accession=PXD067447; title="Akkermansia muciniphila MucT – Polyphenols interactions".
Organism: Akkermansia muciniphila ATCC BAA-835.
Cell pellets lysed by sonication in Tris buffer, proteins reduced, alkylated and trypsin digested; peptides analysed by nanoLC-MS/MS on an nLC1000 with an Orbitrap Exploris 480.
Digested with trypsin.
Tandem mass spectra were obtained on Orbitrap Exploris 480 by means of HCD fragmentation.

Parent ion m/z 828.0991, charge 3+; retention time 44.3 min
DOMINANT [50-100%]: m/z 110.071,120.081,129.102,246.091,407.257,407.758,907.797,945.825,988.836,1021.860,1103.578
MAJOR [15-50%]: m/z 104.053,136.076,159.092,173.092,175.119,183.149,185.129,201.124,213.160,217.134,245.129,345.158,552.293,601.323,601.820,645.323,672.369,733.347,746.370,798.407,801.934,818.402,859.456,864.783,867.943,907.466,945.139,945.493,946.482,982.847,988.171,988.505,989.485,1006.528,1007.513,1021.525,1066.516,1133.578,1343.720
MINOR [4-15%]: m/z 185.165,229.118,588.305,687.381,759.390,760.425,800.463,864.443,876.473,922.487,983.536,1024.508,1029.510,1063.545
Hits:
1. IALSSTQSYDISLPFITADASGPK (confidence 90%)
Modified residues: none
Theoretical neutral mass: 2481.2639 Da
Error: +4.7 ppm
Matched intensity: 26%
Bond coverage: 7 of 23
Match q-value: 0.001
Species: Akkermansia muciniphila
Neutral mass: 2481.275 Da
Order taken from the database: I1-A2, L3-D10, I11-L13, A18-K24
Peak assignments: y7 645.323 | y8 746.370 | y9 859.456 | y10 1006.528 | y11 1103.578 | y11++ 552.293 | b2 185.129 | b10 1066.516 | y1-H2O 129.102 | y10-H2O 988.505 | y18-H2O++ 946.482 | immonium F 120.081 | immonium Y 136.076